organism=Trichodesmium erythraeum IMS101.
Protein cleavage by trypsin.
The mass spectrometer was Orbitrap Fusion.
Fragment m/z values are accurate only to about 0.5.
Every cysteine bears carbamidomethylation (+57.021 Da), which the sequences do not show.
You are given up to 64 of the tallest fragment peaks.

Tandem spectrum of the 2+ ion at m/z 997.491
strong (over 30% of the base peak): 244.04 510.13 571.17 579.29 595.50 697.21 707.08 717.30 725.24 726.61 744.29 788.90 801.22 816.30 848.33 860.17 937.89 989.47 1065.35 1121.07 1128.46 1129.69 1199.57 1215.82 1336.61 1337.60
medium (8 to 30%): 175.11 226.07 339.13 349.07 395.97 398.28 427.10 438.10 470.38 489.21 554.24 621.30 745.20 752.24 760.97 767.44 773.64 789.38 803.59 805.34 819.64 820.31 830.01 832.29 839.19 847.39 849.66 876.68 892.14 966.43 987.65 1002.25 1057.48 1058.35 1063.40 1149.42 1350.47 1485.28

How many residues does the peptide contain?
Number of residues: 19.

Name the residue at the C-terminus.
Residue: arginine (R).

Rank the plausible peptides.
#1 ENIWDHAAGAIVVEEAGGR (prob. 99%)

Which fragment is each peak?
y1 = 175.11; b2-H2O = 226.07; b2 = 244.04; b3-H2O = 339.13; y5 = 489.21; y7 = 717.30; y15++ = 726.61; y8 = 816.30; y16++ = 819.64; b7-H2O = 848.33; y11 = 1057.48; b10 = 1065.35; y12 = 1128.46; y13 = 1199.57; y14 = 1336.61

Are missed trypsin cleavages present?
It has none.

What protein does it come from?
3'(2'),5'-bisphosphate nucleotidase (Tery_1792, Q114M3), residues 261 to 279.

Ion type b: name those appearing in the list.
b2 and b10.